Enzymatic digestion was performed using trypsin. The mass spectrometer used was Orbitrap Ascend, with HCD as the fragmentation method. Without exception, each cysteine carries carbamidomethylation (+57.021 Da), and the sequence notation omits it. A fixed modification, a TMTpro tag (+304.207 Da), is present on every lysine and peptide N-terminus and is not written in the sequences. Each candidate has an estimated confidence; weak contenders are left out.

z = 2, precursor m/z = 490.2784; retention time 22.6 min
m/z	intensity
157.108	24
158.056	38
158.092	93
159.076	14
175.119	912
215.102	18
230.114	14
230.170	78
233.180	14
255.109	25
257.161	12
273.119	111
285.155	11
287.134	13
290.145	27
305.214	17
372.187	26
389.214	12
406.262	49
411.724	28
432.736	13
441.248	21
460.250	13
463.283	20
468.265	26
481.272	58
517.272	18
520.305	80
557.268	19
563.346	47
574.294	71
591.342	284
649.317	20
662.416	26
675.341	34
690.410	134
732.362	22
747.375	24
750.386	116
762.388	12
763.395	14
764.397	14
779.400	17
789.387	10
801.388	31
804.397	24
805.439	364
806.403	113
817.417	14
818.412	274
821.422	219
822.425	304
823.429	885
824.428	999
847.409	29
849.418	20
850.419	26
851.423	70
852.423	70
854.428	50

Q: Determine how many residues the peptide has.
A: Peptide length = 7 residues.

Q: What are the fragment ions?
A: 175.119 = y1 +R, 290.145 = y2 +D, 389.214 = y3 +V, 460.250 = y4 +A, 517.272 = y5 +G, 574.294 = y6 +G, 406.262 = b1 +T, 463.283 = b2 +G, 520.305 = b3 +G, 591.342 = b4 +A, 690.410 = b5 +V, 805.439 = b6 +D, 157.108 = y1-H2O, 158.092 = y1-NH3, 273.119 = y2-NH3, 372.187 = y3-NH3, 557.268 = y6-NH3, 563.346 = a4, 662.416 = a5, 481.272 = precursor-H2O++, 285.155 = int GGAV, 305.214 = tag ion

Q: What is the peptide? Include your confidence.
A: TGGAVDR
Estimated confidence: very high